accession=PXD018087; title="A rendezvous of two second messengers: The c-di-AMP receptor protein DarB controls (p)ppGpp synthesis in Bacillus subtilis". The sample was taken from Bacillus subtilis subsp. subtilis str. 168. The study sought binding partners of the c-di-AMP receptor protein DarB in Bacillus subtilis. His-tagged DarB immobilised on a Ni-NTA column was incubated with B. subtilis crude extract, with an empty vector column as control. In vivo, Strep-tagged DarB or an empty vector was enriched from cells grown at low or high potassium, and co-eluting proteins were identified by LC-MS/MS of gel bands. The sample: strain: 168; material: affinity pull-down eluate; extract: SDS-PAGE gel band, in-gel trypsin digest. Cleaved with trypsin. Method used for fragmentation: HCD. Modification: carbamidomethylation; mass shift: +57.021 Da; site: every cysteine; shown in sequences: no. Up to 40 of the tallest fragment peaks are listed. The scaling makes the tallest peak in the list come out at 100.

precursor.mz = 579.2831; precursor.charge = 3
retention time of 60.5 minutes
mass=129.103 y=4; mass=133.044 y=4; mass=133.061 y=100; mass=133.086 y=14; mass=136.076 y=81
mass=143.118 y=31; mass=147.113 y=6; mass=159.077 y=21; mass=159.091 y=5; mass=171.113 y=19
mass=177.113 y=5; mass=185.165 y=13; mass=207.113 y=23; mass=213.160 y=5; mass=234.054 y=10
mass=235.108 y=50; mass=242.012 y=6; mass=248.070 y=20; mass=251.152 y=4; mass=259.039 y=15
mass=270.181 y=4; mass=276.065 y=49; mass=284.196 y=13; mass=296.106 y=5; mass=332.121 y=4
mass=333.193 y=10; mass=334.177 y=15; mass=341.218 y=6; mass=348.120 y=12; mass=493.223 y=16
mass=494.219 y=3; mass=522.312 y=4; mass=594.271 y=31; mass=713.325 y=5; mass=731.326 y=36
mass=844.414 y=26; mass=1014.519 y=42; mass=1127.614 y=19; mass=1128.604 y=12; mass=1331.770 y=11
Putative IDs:
* DCYAVLGIIHTCWK: 0.99
Mods: only the fixed ones
Calculated mass: 1734.8222 Da
Species: Bacillus subtilis
Peaks accounted for: 147.113: y1 +K, 333.193: y2 +W, 493.223: y3 +C, 594.271: y4 +T, 731.326: y5 +H, 844.414: y6 +I, 1014.519: y8 +GI, 1127.614: y9 +L, 276.065: b2 +DC, 129.103: y1-H2O, 713.325: y5-H2O, 248.070: a2, 143.118: int AV-CO, 171.113: int AV, 185.165: int VL-CO, 207.113: int YA-CO, 213.160: int VL, 235.108: int YA, 251.152: int IH, 270.181: int VLG, 284.196: int AVL, 334.177: int YAV, 341.218: int AVLG, 133.044: immonium C(cam), 136.076: immonium Y, 159.091: immonium W